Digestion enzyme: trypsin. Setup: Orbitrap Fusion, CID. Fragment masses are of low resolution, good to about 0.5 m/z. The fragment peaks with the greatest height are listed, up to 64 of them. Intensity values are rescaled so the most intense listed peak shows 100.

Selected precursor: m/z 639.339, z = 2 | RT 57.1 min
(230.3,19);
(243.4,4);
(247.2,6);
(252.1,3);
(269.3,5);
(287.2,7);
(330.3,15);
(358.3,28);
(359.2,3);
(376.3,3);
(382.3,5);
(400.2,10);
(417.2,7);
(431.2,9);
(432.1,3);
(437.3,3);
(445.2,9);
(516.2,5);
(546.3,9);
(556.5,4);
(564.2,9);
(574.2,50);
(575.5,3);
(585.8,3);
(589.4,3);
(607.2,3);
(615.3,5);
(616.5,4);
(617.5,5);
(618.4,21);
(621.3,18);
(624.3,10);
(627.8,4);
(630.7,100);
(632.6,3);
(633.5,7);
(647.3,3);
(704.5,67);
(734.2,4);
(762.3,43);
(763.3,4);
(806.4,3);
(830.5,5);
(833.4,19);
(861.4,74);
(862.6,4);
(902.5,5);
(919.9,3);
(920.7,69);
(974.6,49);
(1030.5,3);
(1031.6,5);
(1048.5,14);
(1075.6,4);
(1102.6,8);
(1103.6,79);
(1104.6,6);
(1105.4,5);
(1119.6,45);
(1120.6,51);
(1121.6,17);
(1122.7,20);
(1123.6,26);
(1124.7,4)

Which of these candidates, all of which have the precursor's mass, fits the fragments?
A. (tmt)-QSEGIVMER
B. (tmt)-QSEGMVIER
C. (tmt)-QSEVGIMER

Choice B ((tmt)-QSEGMVIER).

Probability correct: 0.99
Annotated peaks: 287.2 y2-NH3; 330.3 a1; 358.3 b1; 359.2 b1 iso1; 400.2 y3-NH3; 445.2 b2; 516.2 y4; 546.3 a3; 556.5 b3-H2O; 574.2 b3; 630.7 p-H2O^2; 647.3 y5; 704.5 y6; 762.3 b5; 763.3 b5 iso1; 833.4 y7; 861.4 b6; 862.6 b6 iso1; 902.5 y8-H2O; 920.7 y8; 974.6 b7; 1075.6 a8; 1103.6 b8; 1104.6 b8 iso1